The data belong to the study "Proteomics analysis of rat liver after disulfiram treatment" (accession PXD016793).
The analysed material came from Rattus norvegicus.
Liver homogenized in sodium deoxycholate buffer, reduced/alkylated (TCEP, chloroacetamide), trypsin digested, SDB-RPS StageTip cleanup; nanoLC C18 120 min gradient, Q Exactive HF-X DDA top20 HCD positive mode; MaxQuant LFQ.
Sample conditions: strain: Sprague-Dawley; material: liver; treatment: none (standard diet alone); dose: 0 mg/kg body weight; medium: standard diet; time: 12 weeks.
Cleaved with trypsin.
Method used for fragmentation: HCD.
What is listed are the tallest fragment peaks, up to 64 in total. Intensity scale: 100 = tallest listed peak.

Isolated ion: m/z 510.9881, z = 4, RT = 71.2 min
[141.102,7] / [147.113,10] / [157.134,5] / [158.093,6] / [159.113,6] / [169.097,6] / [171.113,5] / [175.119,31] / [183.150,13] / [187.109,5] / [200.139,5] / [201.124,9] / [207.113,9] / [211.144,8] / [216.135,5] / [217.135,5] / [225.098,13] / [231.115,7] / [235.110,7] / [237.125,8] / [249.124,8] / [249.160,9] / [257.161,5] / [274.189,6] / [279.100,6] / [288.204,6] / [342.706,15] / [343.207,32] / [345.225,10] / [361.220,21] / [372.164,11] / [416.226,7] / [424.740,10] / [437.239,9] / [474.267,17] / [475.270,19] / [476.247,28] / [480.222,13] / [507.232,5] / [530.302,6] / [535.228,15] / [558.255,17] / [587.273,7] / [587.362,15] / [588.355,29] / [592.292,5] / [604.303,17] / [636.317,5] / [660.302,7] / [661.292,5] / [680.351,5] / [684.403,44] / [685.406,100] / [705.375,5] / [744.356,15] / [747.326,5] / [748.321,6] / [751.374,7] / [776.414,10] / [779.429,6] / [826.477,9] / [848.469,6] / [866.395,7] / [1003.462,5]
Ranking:
1) HSFYM(ox)LDKHDFQDSVR (near certain, 99%)
Modified residues: oxidation on M5 | Formula: C90H129N25O28S | Theoretical neutral mass: 2039.9160 Da | Precursor error: +3.6 ppm | Bond coverage: 11 of 15 | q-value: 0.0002 | From protein: Integrin alpha-1 (Itga1, P18614) | Taxon: Rattus norvegicus | Measured neutral mass: 2039.923 Da
Interpreted peaks:
175.119 → y1
274.189 → y2
361.220 → y3
476.247 → y4
604.303 → y5
751.374 → y6
866.395 → y7
1003.462 → y8
225.098 → b2
372.164 → b3
535.228 → b4
158.093 → y1-17
257.161 → y2-17
343.207 → y3-18
587.273 → y5-17
507.232 → a4